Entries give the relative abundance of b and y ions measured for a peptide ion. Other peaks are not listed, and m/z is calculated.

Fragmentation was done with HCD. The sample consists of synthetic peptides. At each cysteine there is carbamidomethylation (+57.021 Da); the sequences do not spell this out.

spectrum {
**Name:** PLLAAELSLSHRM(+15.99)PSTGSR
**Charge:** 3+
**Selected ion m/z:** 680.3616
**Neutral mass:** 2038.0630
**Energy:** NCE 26
175.119|10 y1
211.144|61 b2
324.228|26 b3
395.265|16 b4
466.302|7 b5
566.270|10 y10^2
595.345|6 b6
666.328|20 y12^2
722.870|18 y13^2
787.391|15 y14^2
822.910|43 y15^2
858.428|72 y16^2
914.970|100 y17^2
971.512|13 y18^2
1131.532|5 y10
}

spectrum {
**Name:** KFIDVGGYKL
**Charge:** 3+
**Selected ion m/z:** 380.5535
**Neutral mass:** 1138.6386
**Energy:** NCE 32
132.102|18 y1
212.134|5 y3^2
240.644|13 y4^2
260.197|55 y2
276.171|12 b2
389.255|20 b3
423.260|16 y3
480.282|16 y4
504.282|100 b4
537.303|37 y5
603.350|8 b5
}

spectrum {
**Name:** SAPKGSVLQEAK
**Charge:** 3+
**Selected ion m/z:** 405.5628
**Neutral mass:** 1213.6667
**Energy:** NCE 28
147.113|28 y1
159.076|55 b2
218.150|39 y2
238.129|2 y4^2
256.129|1 b3
294.671|11 y5^2
347.193|22 y3
384.224|1 b4
475.251|62 y4
480.280|38 y9^2
528.278|26 b6
528.806|100 y10^2
564.325|6 y11^2
588.335|53 y5
627.346|34 b7
687.404|5 y6
740.430|3 b8
774.436|5 y7
831.457|64 y8
959.552|11 y9
}

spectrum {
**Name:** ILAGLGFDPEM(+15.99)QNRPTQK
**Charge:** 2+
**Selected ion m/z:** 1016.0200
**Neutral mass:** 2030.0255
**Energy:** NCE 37
147.113|7 y1
227.175|100 b2
275.171|6 y2
298.213|16 b3
355.234|74 b4
376.219|5 y3
468.318|3 b5
473.272|29 y4
525.340|3 b6
574.280|2 y9^2
622.806|54 y10^2
629.373|18 y5
743.416|24 y6
782.365|4 y13^2
787.435|5 b8
871.474|25 y7
902.936|4 y16^2
959.478|3 y17^2
1018.510|15 y8
1147.552|9 y9
1244.605|83 y10
1359.632|15 y11
1506.701|6 y12
1563.722|12 y13
}

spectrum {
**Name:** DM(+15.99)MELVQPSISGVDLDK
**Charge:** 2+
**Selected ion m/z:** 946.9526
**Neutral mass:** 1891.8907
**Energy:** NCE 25
394.110|12 b3
490.251|7 y4
523.153|21 b4
636.237|33 b5
733.373|12 y7
735.305|33 b6
863.364|13 b7
933.489|11 y9
1030.542|100 y10
1158.600|29 y11
1257.668|43 y12
1370.753|13 y13
}

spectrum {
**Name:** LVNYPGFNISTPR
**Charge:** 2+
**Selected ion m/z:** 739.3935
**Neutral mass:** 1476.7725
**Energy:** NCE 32
175.119|1 y1
213.160|15 b2
272.172|4 y2
327.203|32 b3
373.219|2 y3
460.251|6 y4
490.266|3 b4
494.764|17 y9^2
573.336|3 y5
576.296|3 y10^2
687.378|5 y6
834.447|2 y7
891.468|11 y8
988.521|100 y9
1151.584|9 y10
1265.627|14 y11
1364.696|1 y12
}

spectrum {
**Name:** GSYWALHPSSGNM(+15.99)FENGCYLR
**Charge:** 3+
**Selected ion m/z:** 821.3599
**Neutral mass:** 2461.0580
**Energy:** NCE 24
175.119|21 y1
288.203|10 y2
308.124|9 b3
494.203|12 b4
529.740|10 y8^2
565.241|15 b5
603.258|9 y9^2
611.297|8 y4
629.286|10 b12^2
668.318|57 y5
678.325|19 b6
702.804|61 b13^2
776.338|11 b14^2
782.361|100 y6
815.383|44 b7
824.348|63 y14^2
892.878|26 y15^2
911.404|92 y7
949.420|42 y16^2
984.938|76 y17^2
1058.472|64 y8
1077.978|79 y18^2
1143.522|9 b11
1159.510|8 y19^2
1205.508|8 y9
1257.565|24 b12
1404.600|10 b13
1647.689|9 y14
}

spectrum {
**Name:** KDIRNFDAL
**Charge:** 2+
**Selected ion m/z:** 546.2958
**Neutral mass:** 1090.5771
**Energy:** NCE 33
132.102|49 y1
203.139|28 y2
244.129|11 b2
445.230|66 b7^2
480.749|25 b8^2
848.462|46 y7
889.453|58 b7
960.490|30 b8
963.489|100 y8
}

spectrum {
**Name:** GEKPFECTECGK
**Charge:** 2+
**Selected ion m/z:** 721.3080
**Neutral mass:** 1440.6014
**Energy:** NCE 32
147.113|14 y1
187.071|6 b2
204.134|16 y2
315.166|4 b3
364.165|29 y3
412.219|4 b4
493.208|8 y4
564.228|20 y9^2
594.255|6 y5
628.276|28 y10^2
754.286|15 y6
883.328|15 y7
1030.397|15 y8
1078.451|4 b9
1127.450|100 y9
1255.545|3 y10
}

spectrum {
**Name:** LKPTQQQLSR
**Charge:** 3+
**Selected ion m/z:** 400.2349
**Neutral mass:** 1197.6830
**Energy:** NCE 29
175.119|28 y1
242.186|36 b2
262.151|44 y2
284.676|7 b5^2
348.706|4 b6^2
375.235|71 y3
380.209|7 y6^2
479.259|100 y8^2
503.294|62 y4
543.307|37 y9^2
568.345|5 b5
631.352|34 y5
759.411|15 y6
860.458|16 y7
957.511|3 y8
}

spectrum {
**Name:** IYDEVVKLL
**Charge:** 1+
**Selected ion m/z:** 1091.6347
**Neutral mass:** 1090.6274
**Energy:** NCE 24
373.281|17 y3
472.349|9 y4
521.224|7 b4
571.418|2 y5
620.293|22 b5
700.460|3 y6
719.361|33 b6
815.487|2 y7
847.456|20 b7
960.540|100 b8
978.551|3 y8
}

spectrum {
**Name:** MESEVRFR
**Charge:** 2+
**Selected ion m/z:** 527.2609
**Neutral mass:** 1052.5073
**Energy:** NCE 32
175.119|48 y1
261.090|42 b2
289.182|46 y4^2
322.187|14 y2
348.122|7 b3
353.703|5 y5^2
397.219|100 y6^2
461.741|22 y7^2
477.165|5 b4
478.288|4 y3
577.357|10 y4
706.399|3 y5
732.334|16 b6
793.432|19 y6
879.403|8 b7
922.474|9 y7
}

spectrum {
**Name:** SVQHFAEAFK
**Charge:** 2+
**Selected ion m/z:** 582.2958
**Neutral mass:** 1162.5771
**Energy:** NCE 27
147.113|39 y1
187.108|42 b2
294.181|26 y2
315.166|19 b3
365.218|26 y3
425.216|31 y7^2
452.225|23 b4
489.246|56 y8^2
494.261|10 y4
538.780|15 y9^2
565.298|35 y5
599.294|22 b5
670.331|14 b6
712.366|62 y6
799.373|23 b7
849.425|100 y7
870.410|41 b8
977.484|49 y8
1017.479|25 b9
}